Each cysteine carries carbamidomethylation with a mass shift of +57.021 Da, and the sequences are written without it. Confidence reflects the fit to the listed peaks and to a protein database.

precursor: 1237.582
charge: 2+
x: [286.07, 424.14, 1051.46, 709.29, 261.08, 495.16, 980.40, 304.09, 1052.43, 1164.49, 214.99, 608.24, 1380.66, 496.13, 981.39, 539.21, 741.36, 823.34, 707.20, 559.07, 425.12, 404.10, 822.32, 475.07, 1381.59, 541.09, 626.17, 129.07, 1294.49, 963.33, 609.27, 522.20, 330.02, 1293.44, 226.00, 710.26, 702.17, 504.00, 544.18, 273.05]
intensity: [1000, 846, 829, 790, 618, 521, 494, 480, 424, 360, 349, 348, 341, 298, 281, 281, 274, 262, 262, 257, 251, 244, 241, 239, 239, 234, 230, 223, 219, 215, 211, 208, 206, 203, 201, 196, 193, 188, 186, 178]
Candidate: MTAMSNASDNASELAGTLTLAYNK
Estimated confidence: 0.99
Monoisotopic mass: 2473.1465 Da | Matched intensity: 71% | Cleavages seen: 13 of 23 | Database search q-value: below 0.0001 | Taxon: Trichodesmium erythraeum | Residues the ladder does not order: M1-A3, M4-S5, N6-A7, S8-A11, S12-E13, G16-T17, N23-K24
Peaks accounted for: 129.07 (y1-H2O); 214.99 (b2-H2O); 261.08 (y2); 286.07 (b3-H2O); 304.09 (b3); 424.14 (y3); 425.12 (y3 isotope); 495.16 (y4); 504.00 (b5-H2O); 522.20 (b5); 608.24 (y5); 707.20 (b7); 709.29 (y6); 710.26 (y6 isotope); 822.32 (y7); 980.40 (y9); 981.39 (y9 isotope); 1051.46 (y10); 1052.43 (y10 isotope); 1164.49 (y11); 1293.44 (b13-NH3 or y12); 1380.66 (y13); 1381.59 (y13 isotope)

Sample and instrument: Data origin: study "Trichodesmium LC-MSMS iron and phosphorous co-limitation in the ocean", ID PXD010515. The material is from Trichodesmium erythraeum IMS101. Experimental condition: strain: IMS101. The enzyme used for digestion was trypsin. MS/MS acquired on Orbitrap Fusion. Fragment tolerance: 0.5 m/z.